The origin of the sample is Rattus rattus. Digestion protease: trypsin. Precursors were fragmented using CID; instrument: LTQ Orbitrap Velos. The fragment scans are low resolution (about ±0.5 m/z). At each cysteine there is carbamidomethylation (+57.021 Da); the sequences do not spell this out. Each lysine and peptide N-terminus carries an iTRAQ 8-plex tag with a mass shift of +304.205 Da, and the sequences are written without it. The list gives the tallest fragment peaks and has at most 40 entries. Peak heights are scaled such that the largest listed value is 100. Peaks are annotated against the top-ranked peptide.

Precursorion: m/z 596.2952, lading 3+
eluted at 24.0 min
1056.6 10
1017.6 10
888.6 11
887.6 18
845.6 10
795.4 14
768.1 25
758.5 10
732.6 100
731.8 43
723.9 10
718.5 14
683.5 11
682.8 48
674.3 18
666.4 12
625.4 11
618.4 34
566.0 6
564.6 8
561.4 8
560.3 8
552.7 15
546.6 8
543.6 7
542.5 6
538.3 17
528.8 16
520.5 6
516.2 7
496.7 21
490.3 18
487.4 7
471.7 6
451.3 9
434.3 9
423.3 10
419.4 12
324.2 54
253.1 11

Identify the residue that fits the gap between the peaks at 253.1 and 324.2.
Difference 71.1, in line with alanine (A) (residue mass 71.0).

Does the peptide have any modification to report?
Yes. Modification entry: oxidation on M6.

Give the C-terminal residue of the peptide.
Histidine, written H.

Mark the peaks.
253.1  y2
324.2  y3
423.3  y4
538.3  y5
666.4  y6
795.4  y7
471.7  y8++
1056.6  y9
528.8  y9++
419.4  b1
490.3  b2
618.4  b3
845.6  b5
496.7  b6++
561.4  b7++
625.4  b8++
682.8  b9++
732.6  b10++
768.1  b11++

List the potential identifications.
NAQLNM(+15.99)EQDVAPH
Posterior probability: 99%